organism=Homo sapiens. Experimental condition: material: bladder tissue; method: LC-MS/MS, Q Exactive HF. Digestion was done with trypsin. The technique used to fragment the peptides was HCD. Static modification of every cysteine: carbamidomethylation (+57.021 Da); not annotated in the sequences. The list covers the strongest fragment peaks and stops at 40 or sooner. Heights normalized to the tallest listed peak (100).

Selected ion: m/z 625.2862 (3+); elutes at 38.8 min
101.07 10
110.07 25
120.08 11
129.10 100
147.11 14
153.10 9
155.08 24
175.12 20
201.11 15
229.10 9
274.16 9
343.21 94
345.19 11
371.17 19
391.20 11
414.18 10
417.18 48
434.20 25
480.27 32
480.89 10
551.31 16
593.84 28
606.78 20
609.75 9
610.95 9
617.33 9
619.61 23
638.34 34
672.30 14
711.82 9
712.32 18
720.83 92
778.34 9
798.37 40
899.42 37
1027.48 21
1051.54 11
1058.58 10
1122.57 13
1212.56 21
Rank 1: (carb)-KFDPMGQQTCSAHPAR (prob. 0.99)
Mods: carbamylation on the N-terminus; Backbone bonds with an ion: 12 of 15; Protein: H/ACA ribonucleoprotein complex subunit 3 (NOP10, Q9NPE3); Taxon: Homo sapiens; Neutral mass: 1872.837 Da; Order not fixed by the main ion series: K1-F2, G6-Q7, P14-A15
Assigned peaks: {"imm Q": 101.07, "imm H": 110.07, "imm F": 120.08, "y1+": 175.12, "internal PM-CO": 201.11, "internal PM": 229.10, "y3+": 343.21, "internal PMGQ": 414.18, "b3-NH3+": 417.18, "b3+": 434.20, "y4+": 480.27, "y13+++": 480.89, "y5+": 551.31, "y11++": 606.78, "b10-H2O++": 609.75, "precursor-NH3+++": 619.61, "y6+": 638.34, "y12++": 672.30, "y13-H2O++": 711.82, "y13-NH3++": 712.32, "y13++": 720.83, "y14++": 778.34, "y7+": 798.37, "y8+": 899.42, "y9+": 1027.48, "y11+": 1212.56}